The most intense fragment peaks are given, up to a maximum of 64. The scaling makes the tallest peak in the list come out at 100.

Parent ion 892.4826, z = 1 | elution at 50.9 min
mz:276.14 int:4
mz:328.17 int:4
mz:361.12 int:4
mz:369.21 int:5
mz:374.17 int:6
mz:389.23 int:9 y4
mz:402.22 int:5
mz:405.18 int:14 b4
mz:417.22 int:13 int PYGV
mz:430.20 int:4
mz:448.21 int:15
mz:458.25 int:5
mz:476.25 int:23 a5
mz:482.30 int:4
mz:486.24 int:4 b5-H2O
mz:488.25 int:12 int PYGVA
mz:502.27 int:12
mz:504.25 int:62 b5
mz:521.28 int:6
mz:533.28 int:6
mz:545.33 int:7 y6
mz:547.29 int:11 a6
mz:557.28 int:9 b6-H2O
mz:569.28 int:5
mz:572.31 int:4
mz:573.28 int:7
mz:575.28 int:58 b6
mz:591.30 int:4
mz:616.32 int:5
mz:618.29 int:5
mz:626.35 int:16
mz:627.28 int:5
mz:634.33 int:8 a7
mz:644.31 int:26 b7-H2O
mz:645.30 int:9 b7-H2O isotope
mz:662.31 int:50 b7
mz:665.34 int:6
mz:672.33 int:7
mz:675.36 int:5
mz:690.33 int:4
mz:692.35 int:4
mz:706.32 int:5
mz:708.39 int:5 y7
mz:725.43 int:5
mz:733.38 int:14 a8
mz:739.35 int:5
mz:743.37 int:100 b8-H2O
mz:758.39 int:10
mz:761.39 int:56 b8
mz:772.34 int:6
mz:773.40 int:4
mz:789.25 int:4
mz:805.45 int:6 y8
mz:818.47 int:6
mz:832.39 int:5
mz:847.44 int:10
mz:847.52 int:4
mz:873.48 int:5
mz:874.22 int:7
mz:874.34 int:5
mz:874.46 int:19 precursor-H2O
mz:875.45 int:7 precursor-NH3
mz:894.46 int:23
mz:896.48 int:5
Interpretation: SPYGVASVL (0.99)
Modifications: none; Molecular formula: C41H65N9O13; Theoretical neutral mass: 891.4702 Da; Species: Homo sapiens; Measured neutral mass: 891.475 Da; Residues whose order the peaks leave open: none

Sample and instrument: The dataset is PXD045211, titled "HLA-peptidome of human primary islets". The biological material was derived from Homo sapiens. The sample: material: pancreatic islets; clinical group: non-diabetic donor; treatment: none (untreated); extract: HLA class I-bound peptides (W6/32 immunoprecipitation). Which protease was used? None; the peptides were measured undigested. Instrument of acquisition: timsTOF SCP.